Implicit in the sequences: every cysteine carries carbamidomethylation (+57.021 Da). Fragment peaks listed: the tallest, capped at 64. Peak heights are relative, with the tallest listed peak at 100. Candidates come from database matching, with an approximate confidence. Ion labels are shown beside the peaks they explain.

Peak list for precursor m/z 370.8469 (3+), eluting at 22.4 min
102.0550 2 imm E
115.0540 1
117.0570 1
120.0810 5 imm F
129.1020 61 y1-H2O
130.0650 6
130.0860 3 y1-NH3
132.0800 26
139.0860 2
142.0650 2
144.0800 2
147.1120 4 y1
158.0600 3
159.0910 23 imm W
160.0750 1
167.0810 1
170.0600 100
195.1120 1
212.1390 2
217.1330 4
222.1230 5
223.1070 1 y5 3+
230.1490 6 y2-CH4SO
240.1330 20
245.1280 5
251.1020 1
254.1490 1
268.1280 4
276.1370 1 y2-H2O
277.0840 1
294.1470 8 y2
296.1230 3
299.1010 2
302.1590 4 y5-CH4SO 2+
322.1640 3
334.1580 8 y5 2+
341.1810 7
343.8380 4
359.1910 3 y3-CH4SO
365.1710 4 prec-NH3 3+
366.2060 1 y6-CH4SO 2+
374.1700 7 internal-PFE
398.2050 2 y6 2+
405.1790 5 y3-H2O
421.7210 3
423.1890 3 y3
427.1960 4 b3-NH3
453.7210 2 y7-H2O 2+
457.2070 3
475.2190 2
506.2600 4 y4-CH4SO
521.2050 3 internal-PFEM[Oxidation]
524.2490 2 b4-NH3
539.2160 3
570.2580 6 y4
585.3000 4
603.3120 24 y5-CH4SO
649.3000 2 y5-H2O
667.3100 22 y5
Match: WEKPFEM[Oxidation]K 99%
Mods: oxidation on M7; Precursor mass error: -2.4 ppm; Source protein: Alpha-1-antiproteinase (SERPINA1, P34955); Taxon: Bos taurus; Observed mass: 1109.519 Da; Stretches of unproven order: W1-E2

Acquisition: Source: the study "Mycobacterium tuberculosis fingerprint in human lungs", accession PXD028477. Species in the dataset: Homo sapiens and Mycobacterium tuberculosis H37Rv. Conditions of this sample: material: exhaled breath condensate; extract: total protein, trypsin digest. Proteins were subjected to digestion with trypsin. Mass spectrometer: Q Exactive HF-X.